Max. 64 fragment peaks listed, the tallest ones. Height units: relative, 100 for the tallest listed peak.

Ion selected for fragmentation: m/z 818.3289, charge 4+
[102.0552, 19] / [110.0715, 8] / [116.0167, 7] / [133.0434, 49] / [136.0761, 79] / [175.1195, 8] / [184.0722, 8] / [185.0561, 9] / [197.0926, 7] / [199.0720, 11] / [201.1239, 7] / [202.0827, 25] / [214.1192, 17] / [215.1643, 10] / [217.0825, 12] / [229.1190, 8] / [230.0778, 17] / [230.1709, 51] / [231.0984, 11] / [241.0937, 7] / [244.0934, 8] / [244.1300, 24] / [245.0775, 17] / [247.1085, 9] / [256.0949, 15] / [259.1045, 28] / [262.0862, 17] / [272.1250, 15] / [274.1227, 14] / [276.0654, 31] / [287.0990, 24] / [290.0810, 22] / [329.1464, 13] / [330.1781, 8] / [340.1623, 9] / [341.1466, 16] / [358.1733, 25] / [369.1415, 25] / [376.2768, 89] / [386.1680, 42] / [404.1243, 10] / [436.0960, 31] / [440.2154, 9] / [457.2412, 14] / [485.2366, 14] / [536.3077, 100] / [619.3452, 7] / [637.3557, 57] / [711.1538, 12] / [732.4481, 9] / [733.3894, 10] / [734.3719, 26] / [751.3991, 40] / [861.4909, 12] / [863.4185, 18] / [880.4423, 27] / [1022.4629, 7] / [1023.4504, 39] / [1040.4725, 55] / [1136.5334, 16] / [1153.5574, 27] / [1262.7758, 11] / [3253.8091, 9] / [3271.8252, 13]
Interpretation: VNDGVC[+57.0215]DC[+57.0215]C[+57.0215]DGTDEYNSGVIC[+57.0215]ENTC[+57.0215]K[+229.1629] - 0.90
Molecular formula: C124[13C]4H201N36[15N]O53S5
Monoisotopic mass: 3269.2879 Da
Mass error: -0.4 ppm
Cleavages seen: 11 of 25
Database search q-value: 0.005
Source protein: Glucosidase 2 subunit beta (PRKCSH, P14314)
Position in protein: 92-117
Species: Homo sapiens
Ions assigned: 102.0552: E immonium, 133.0434: C(cam) immonium, 136.0761: Y immonium, 184.0722: int NS-H2O, 197.0926: b2-NH3, 199.0720: int TD-H2O, 202.0827: int NS, 214.1192: b2, 217.0825: int TD, 230.0778: int ND, 230.1709: tag ion, 241.0937: int NSG-H2O, 244.0934: int EN, 244.1300: int SGV, 245.0775: int DE, 259.1045: int NSG, 262.0862: int TC[+57.0215], 272.1250: int DGV, 274.1227: int IC[+57.0215], 276.0654: int C[+57.0215]D, 287.0990: int NDG, 290.0810: int C[+57.0215]E, 329.1464: b3, 358.1733: a4, 369.1415: b4-NH3, 376.2768: y1, 386.1680: b4, 404.1243: int C[+57.0215]EN, 436.0960: int C[+57.0215]DC[+57.0215], 457.2412: a5, 485.2366: b5, 536.3077: y2, 619.3452: y3-H2O, 637.3557: y3, 733.3894: y4-H2O, 734.3719: y4-NH3, 751.3991: y4, 863.4185: y5-NH3, 880.4423: y5, 1022.4629: y6-H2O, 1023.4504: y6-NH3, 1040.4725: y6, 1136.5334: y7-NH3, 1153.5574: y7

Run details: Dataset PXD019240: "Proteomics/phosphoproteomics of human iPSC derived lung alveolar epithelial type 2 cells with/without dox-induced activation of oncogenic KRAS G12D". Organism: Homo sapiens. Recorded for this sample: strain: iPSC line with NKX2-1 GFP and SFTPC tdTomato reporters; material: iPSC-derived alveolar epithelial type 2 cells; genotype: doxycycline-inducible KRAS G12D in AAVS1; extract: whole proteome; tmt mix: doxycycline vs vehicle. Proteins were cut into peptides with trypsin. For these measurements the instrument was Q Exactive HF-X. Fragment m/z values are singly charged equivalents where a charge could be assigned, and as recorded otherwise.